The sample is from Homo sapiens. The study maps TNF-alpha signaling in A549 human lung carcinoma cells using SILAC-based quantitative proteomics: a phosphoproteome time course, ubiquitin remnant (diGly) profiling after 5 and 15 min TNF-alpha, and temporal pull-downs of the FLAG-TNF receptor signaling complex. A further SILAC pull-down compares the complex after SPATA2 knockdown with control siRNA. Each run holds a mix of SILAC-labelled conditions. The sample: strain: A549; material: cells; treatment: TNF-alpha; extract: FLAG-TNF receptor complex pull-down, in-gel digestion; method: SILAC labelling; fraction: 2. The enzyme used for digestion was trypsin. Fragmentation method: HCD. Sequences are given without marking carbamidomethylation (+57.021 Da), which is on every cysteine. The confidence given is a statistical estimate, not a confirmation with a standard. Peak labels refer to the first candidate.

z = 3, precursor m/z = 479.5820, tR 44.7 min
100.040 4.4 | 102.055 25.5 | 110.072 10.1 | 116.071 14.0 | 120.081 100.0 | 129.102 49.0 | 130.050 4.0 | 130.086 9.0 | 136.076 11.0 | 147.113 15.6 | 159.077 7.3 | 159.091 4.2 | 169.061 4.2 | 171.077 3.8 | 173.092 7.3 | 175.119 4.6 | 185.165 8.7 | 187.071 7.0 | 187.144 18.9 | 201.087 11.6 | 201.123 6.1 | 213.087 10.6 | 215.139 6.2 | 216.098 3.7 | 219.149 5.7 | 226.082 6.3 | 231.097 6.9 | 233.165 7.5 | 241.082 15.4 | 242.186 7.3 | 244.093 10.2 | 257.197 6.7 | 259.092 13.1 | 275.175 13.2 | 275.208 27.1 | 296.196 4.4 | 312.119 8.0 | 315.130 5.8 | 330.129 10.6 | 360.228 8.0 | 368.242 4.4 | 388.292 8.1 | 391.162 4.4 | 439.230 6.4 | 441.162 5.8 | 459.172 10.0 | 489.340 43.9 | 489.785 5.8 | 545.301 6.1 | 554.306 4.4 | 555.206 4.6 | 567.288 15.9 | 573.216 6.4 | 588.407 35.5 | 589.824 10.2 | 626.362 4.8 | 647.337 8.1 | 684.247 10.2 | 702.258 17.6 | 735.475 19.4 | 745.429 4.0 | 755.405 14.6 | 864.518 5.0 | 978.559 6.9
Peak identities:
- 102.055: immonium E
- 120.081: immonium F
- 129.102: y1-H2O
- 130.086: y1-NH3
- 147.113: y1
- 173.092: AE-CO internal
- 187.144: TI-CO internal
- 201.087: AE internal
- 201.123: VT internal
- 215.139: TI internal
- 216.098: EN-CO internal
- 226.082: EN-H2O internal
- 242.186: IK internal
- 244.093: EN internal
- 257.197: y2-H2O
- 275.208: y2
- 315.130: NAE internal
- 368.242: y6 2+
- 388.292: y3
- 391.162: NEF internal
- 489.340: y4
- 489.785: y8 2+
- 545.301: y9-H2O 2+
- 554.306: y9 2+
- 588.407: y5
- 589.824: y10 2+
- 735.475: y6
- 864.518: y7
- 978.559: y8
What it could be:
#1 [Carbamyl]-TNAENEFVTIKK	90%
Modifications: carbamylation on the N-terminus; Formula: C62H101N17O22; Error: -4.5 ppm; Intensity explained: 61%; Neutral mass: 1435.724 Da